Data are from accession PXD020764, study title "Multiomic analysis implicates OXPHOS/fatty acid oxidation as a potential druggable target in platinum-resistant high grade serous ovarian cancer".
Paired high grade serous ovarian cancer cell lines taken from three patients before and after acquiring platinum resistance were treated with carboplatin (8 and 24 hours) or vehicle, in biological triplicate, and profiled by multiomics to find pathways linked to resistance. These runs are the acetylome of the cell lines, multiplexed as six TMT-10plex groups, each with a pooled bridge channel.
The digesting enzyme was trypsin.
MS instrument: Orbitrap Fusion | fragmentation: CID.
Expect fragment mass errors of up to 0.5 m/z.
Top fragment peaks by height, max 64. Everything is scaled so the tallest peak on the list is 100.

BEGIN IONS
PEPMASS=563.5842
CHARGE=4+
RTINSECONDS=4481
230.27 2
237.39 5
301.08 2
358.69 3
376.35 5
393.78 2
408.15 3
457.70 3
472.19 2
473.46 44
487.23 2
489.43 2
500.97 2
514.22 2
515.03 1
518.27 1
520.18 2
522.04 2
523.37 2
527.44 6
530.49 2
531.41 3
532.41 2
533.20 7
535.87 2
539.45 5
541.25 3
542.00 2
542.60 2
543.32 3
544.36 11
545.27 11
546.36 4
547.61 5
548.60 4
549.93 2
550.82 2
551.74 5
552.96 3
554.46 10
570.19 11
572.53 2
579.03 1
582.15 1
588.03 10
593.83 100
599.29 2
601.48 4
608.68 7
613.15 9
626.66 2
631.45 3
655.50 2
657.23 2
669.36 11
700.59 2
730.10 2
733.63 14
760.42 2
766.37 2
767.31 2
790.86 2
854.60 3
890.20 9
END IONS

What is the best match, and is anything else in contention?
{"(tmt)-LHHVVVYFIQNQAPK(tmt)": "99%"}

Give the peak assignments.
y1 376.35, y2 473.46, b7 2+ 539.45, y3 544.36, b12 3+ 570.19, y8 2+ 588.03, b13 3+ 593.83, b8 2+ 613.15, y9 2+ or b9 2+ 669.36, b10 2+ 733.63, b12 2+ 854.60, b13 2+ 890.20

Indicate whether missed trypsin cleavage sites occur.
No site was missed.